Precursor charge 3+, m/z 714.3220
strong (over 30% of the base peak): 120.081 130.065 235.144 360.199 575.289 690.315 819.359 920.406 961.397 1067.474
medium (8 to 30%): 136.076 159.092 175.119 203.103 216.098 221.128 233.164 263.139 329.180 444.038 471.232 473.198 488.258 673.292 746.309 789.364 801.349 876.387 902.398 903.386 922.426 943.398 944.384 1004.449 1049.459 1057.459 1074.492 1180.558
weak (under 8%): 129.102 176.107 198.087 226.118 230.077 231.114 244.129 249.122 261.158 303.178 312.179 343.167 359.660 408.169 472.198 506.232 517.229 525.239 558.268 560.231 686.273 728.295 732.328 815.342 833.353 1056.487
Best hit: NDKDSWSQLFTEDSQGQR
Reliability: confident
Runners-up: none
Mods: none
Molecular formula: C89H133N27O35
Calculated monoisotopic mass: 2139.9457 Da
Share of listed intensity explained: 79%
Cleavages seen: 14 of 17
Residues whose order the peaks leave open: N1-D2, K3-D4, S7-Q8
Ion assignments:
ion	m/z
imm F	120.081
imm W	159.092
y(1)	175.119
SQ-H2O internal	198.087
SQ internal	216.098
FT-CO internal	221.128
b(2)	230.077
FT-H2O internal	231.114
LF-CO internal	233.164
DK internal	244.129
FT internal	249.122
LF internal	261.158
y(2)	303.178
SQL internal	329.180
y(3)	360.199
b(7)-H2O++	408.169
y(4)-NH3	471.232
b(8)-H2O++	472.198
b(4)	473.198
y(4)	488.258
y(9)-H2O++	525.239
y(5)-NH3	558.268
b(5)	560.231
y(5)	575.289
y(6)-NH3	673.292
y(6)	690.315
b(6)-H2O	728.295
b(6)	746.309
y(7)-H2O	801.349
y(7)	819.359
y(8)-H2O	902.398
y(8)-NH3	903.386
y(8)	920.406
b(8)-H2O	943.398
b(8)	961.397
y(9)-H2O	1049.459
b(9)-NH3	1057.459
y(9)	1067.474
b(9)	1074.492
y(10)	1180.558

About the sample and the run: The sample was obtained from Homo sapiens. The digesting enzyme was trypsin. These are HCD spectra.